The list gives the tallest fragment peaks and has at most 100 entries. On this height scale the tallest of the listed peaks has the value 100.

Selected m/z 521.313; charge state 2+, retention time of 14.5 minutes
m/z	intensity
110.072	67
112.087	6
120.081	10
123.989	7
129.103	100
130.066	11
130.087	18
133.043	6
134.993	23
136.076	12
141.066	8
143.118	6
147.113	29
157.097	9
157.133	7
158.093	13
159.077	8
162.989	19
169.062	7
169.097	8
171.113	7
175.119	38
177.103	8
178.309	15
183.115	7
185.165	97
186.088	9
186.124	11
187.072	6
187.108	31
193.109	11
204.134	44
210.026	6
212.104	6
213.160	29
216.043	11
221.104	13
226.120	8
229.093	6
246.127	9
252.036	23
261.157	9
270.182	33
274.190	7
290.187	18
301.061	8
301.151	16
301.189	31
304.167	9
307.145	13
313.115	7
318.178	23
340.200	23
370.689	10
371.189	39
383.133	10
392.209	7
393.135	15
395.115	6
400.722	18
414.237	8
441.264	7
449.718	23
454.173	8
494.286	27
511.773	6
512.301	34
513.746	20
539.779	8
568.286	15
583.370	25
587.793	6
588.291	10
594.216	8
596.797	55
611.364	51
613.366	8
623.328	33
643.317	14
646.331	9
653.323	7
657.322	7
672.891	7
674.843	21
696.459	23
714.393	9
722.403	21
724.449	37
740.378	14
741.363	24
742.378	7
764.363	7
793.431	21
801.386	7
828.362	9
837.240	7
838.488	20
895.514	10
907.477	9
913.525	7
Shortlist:
* RGAGVAVLNGK (0.99)
PTMs: none | Calculated monoisotopic mass: 1040.6091 Da | Cleavages seen: 6 of 10 | Protein: Influenza virus NS1A-binding protein (IVNS1ABP, Q9Y6Y0) | Stretches of unproven order: R1-V5
Assignments: y1 = 147.113; y2 = 204.134; y3 = 318.178; y6^2+ = 301.189; b5 = 441.264; b6 = 512.301; b7 = 611.364; b8 = 724.449; b9 = 838.488; b10 = 895.514; y1-18 = 129.103; y1-17 = 130.087; y2-18 = 186.124; y2-17 = 187.108; y3-17 = 301.151; y4-17 = 414.237; b6-18 = 494.286; a7 = 583.370; int(GAG) = 186.088; int(VAV) = 270.182; imm R-17 = 112.087

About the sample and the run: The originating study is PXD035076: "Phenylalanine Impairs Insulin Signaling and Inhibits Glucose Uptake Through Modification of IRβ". The analysed material came from Homo sapiens. The sample: strain: HepG2; material: cells; genotype: ectopic expression of FLAG-tagged insulin receptor; extract: anti-FLAG immunoprecipitation of insulin receptor, on-bead trypsin digest. Proteins were digested with trypsin. Acquired on Orbitrap Fusion Lumos with HCD.